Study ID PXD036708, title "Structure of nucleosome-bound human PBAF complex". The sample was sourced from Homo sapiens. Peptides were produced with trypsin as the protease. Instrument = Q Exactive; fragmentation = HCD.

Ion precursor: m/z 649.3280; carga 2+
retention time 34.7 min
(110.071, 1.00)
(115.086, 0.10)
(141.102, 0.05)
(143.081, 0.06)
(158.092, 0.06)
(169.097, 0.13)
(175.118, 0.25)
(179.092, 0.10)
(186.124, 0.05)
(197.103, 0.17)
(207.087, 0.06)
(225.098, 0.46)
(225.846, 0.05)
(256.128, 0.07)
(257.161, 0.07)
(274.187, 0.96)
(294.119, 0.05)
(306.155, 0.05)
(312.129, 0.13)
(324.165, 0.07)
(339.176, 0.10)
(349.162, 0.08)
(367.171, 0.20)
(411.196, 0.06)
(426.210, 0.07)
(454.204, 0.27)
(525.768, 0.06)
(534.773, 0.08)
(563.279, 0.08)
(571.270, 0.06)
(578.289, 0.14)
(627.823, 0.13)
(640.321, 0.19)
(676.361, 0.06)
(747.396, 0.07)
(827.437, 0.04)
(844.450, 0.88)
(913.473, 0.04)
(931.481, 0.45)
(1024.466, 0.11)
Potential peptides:
  (carb)-VSHSPALSSDVR (confidence 0.90)
Formula: C53H88N18O20
Theoretical neutral mass: 1296.6422 Da
Precursor mass error: -0.6 ppm
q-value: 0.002
Source protein: AT-rich interactive domain-containing protein 2 (ARID2, Q68CP9)
Residues: 1493-1504
Species: Homo sapiens
Precursor neutral mass: 1296.641 Da
Residues whose order the peaks leave open: S8-D10
Fragment annotation: imm H 110.07, a1 115.09, int PA-CO 141.10, b1 143.08, y1-NH3 158.09, int PA 169.10, y1 175.12, int SH-CO 197.10, int SH-H2O 207.09, int SH 225.10, int SPA 256.13, y2-NH3 257.16, y2 274.19, int SHS-H2O 294.12, int SHS 312.13, a3 339.18, b3-H2O 349.16, b3 367.17, a4 426.21, b4 454.20, y10-H2O²⁺ 525.77, y10²⁺ 534.77, y5 563.28, int PALSSD 571.27, y11²⁺ 578.29, prec-H2O²⁺ 640.32, y6 676.36, y7 747.40, y8 844.45, y9-H2O 913.47, y9 931.48, b10 1024.47